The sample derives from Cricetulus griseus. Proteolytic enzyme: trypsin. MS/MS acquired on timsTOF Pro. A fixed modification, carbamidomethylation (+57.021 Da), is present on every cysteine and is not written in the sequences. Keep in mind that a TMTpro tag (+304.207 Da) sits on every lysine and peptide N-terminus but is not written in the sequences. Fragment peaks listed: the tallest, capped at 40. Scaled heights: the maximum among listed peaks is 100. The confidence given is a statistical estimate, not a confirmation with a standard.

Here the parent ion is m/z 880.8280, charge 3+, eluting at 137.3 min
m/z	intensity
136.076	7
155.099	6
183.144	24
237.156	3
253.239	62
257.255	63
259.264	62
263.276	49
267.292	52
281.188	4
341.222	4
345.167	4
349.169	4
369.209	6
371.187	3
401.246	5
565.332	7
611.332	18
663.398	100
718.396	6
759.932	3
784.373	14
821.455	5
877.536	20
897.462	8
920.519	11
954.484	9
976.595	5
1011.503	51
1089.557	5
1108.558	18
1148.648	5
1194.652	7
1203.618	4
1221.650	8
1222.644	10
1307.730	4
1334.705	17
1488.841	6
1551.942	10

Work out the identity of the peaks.
136.076 [immonium Y], 663.398 [y3], 784.373 [b5], 877.536 [y5], 897.462 [b6], 954.484 [b7], 976.595 [y6], 1011.503 [b8], 1108.558 [b9], 1203.618 [b10-H2O], 1221.650 [b10], 1222.644 [b10 iso1]

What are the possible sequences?
GSYGDLGGPIITTQVTIPKD
Estimated confidence: secure
Alternatives: n/a

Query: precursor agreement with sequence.
The calculated m/z comes out at 880.8295, for an error of -1.7 ppm.

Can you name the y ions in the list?
y3, y5 and y6.

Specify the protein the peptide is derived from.
Heterogeneous nuclear ribonucleoprotein K (I79_020709, G3IAS8), residues 310 to 329 (shared; other genes: 1).